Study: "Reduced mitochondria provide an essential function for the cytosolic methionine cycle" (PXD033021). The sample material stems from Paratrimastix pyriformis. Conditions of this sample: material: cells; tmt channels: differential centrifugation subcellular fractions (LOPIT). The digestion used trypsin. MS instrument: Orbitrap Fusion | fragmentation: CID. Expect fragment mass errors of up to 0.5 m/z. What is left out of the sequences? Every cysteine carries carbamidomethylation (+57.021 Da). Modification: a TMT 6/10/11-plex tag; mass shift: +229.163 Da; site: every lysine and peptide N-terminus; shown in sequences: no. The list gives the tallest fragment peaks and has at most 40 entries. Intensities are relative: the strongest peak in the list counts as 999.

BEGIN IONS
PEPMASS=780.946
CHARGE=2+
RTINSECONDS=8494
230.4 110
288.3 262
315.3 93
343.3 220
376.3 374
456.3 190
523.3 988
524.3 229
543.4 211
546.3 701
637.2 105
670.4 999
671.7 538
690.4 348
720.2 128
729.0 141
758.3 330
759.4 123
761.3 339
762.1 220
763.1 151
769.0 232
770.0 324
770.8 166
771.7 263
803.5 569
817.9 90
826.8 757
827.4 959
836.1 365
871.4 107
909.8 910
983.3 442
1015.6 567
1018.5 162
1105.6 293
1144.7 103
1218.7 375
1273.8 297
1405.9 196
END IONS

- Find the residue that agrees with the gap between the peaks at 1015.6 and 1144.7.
  Gap: 129.1 | Match: glutamate (E) | Residue mass: 129.0

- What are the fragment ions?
  y2 +LR (288.3) | y4 +EE (546.3) | y6 +PD (758.3) | y7 +I (871.4) | y8 +F (1018.5) | y9 +S (1105.6) | y10 +L (1218.7) | b1 +L (343.3) | b2 +L (456.3) | b3 +S (543.4) | b4 +F (690.4) | b5 +I (803.5) | b7 +PD (1015.6) | b8 +E (1144.7) | b9 +E (1273.8) | a1 (315.3) | p-H2O++ (771.7) | y6 isotope (759.4)

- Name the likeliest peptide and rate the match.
  1. LLSFIPDEELR	99%

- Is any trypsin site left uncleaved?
  The peptide contains none.